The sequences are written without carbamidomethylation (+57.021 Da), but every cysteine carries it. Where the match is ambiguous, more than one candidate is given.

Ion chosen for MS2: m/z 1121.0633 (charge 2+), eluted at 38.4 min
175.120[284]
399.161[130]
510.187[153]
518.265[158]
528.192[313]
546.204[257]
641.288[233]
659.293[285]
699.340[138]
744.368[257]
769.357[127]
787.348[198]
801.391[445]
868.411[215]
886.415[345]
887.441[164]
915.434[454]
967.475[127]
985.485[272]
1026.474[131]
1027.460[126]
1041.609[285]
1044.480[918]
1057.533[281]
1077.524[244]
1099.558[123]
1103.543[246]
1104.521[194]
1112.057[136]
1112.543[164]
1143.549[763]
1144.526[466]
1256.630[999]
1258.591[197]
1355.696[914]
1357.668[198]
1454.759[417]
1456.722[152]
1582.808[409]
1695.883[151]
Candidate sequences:
  EADTEIQVVLVENGPETGGAGR	99%
Modified residues: none
Theoretical neutral mass: 2240.0921 Da
Mass error: +8.9 ppm
Backbone bonds with an ion: 12 of 21
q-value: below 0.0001
Species: Homo sapiens
Neutral mass: 2240.112 Da
Residues whose order the peaks leave open: E1-E5, P15-E16, T17-G21
Assigned peaks:
175.120[284] y1
399.161[130] ?
510.187[153] ?
518.265[158] y6
528.192[313] b5-H2O
546.204[257] b5
641.288[233] b6-H2O
659.293[285] b6
699.340[138] ?
744.368[257] y8
769.357[127] ?
787.348[198] b7
801.391[445] y9
868.411[215] b8-H2O
886.415[345] b8
887.441[164] ?
915.434[454] y10
967.475[127] b9-H2O
985.485[272] b9
1026.474[131] y11-H2O
1027.460[126] y11-NH3
1041.609[285] ?
1044.480[918] y11
1057.533[281] ?
1077.524[244] ?
1099.558[123] ?
1103.543[246] ?
1104.521[194] ?
1112.057[136] precursor-H2O++
1112.543[164] precursor-NH3++
1143.549[763] y12
1144.526[466] ?
1256.630[999] y13
1258.591[197] ?
1355.696[914] y14
1357.668[198] ?
1454.759[417] y15
1456.722[152] ?
1582.808[409] y16
1695.883[151] y17

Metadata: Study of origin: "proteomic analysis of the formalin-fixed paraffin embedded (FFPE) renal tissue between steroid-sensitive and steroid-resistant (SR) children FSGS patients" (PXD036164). Sample origin: Homo sapiens. The sample: material: kidney biopsy, formalin-fixed paraffin-embedded; clinical group: focal segmental glomerulosclerosis (children). Protease for the digest: trypsin. Peptides were fragmented with HCD and the spectra were recorded on Q Exactive HF.